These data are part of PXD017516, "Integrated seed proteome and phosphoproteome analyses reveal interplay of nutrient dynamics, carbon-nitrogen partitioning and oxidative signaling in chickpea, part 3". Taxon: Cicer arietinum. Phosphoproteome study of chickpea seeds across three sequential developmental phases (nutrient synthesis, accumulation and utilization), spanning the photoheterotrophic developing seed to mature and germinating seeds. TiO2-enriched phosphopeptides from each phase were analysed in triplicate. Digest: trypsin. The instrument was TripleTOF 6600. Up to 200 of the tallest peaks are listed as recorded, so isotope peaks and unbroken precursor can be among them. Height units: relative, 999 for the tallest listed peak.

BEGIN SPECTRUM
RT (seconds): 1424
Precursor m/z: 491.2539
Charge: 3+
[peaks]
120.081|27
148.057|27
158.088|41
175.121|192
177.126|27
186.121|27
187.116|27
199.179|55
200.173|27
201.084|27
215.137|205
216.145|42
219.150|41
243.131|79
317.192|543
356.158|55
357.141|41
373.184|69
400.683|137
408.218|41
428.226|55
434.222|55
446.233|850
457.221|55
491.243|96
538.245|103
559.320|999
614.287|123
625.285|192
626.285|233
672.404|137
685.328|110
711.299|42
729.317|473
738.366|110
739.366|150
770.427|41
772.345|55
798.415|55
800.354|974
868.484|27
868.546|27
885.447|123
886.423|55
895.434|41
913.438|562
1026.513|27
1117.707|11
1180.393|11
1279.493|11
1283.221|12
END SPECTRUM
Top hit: DTRPSGDALLEAAR - 99%
Modified residues: none
Monoisotopic mass: 1470.7427 Da
Intensity explained: 73%
Backbone bonds with an ion: 8 of 13
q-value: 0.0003
Protein's organism: Cicer arietinum
Stretches of unproven order: D1-R3, P4-G6
Annotation: y1+ (175.121), y3+ (317.192), b3-NH3+ (356.158), int(PSGD) (357.141), b3+ (373.184), b8++ (400.683), y4-H2O+ (428.226), y4+ (446.233), b9++ (457.221), y5+ (559.320), b6+ (614.287), y6+ (672.404), b7-H2O+ (711.299), b7+ (729.317), b8+ (800.354), a9+ (885.447), b9-H2O+ (895.434), b9+ (913.438), b10+ (1026.513)